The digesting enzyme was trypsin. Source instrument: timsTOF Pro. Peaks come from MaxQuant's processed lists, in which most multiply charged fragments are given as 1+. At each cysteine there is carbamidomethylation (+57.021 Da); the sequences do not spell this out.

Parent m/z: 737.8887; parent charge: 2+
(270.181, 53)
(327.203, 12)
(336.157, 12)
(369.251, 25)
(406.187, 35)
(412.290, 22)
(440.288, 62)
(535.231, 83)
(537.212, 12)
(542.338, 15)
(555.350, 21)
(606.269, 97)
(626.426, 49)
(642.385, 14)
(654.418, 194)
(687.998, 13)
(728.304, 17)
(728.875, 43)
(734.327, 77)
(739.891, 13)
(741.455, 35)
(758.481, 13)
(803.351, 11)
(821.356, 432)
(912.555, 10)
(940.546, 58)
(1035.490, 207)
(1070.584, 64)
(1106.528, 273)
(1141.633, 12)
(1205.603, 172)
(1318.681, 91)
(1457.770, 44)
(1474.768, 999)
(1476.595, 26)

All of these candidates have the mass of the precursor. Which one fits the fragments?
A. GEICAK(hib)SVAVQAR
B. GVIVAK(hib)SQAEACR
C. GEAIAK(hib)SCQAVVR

(B)
b and y ions that find a matching peak: 0 for A, 15 for B and 0 for C.

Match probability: 0.90
Marked peaks: precursor at 1474.768, y7 at 821.356, y9 at 1106.528, y8 at 1035.490, b6 at 654.418, y10 at 1205.603, y5 at 606.269, y11 at 1318.681, y4 at 535.231, y6 at 734.327, b5 at 440.288, b9 at 940.546, b3 at 270.181, a6 at 626.426, y3 at 406.187, b7 at 741.455, b4 at 369.251, a5 at 412.290, y7-H2O at 803.351, a9 at 912.555